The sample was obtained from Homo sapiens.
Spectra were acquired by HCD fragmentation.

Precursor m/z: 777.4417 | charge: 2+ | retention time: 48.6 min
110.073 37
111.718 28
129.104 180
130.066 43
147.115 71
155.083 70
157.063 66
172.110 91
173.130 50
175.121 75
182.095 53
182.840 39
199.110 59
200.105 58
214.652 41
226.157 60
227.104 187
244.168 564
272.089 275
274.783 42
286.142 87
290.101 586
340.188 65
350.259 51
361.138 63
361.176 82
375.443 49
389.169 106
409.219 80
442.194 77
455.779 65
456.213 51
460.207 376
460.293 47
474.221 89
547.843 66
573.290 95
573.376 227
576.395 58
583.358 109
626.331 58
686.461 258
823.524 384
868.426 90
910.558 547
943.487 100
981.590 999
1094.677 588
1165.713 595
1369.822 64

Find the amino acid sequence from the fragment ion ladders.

The precursor m/z of 777.4417 at charge 2+ translates to a neutral mass of 1552.869 Da.

y series, C-terminal residue first, counted from water plus a proton (19.018):
y1 175.121: +156.103 = R
y 460.293: +285.172 = an unresolved gap
y 573.376: +113.083 = L/I
y 686.461: +113.085 = L/I
y 823.524: +137.063 = H
y 910.558: +87.034 = S
y 981.590: +71.032 = A
y 1094.677: +113.087 = L/I
y 1165.713: +71.036 = A
Step from the final y ion to the whole peptide (MH+): 388.16 = an unresolved gap

Take a proton (1.007) as the start and read the b series from the N-terminus:
b 290.101: +289.094 = an unresolved gap
b 389.169: +99.068 = V
b 460.207: +71.038 = A
b 573.290: +113.083 = L/I
b 868.426: +295.136 = an unresolved gap

From these steps alone: {289.094}VALASHLL{285.172}R. Leu and Ile weigh the same, so both are written L.

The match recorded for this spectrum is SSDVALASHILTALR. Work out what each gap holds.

289.094: SSD, 289.091 by calculation
285.172: TAL, 285.169 by calculation
Whole peptide: calculated 1552.857 Da, measured 1552.869.

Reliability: 0.99
Fragment annotation: 110.073 [H immonium]; 157.063 [b2-H2O]; 175.121 [y1]; 272.089 [b3-H2O]; 286.142 [int(DVA)]; 290.101 [b3]; 361.176 [a4]; 389.169 [b4]; 409.219 [int(LASH)]; 442.194 [b5-H2O]; 455.779 [y8^2+]; 460.207 [b5]; 460.293 [y4]; 547.843 [y10^2+]; 573.290 [b6]; 573.376 [y5]; 583.358 [y11^2+]; 686.461 [y6]; 823.524 [y7]; 868.426 [b9]; 910.558 [y8]; 981.590 [y9]; 1094.677 [y10]; 1165.713 [y11]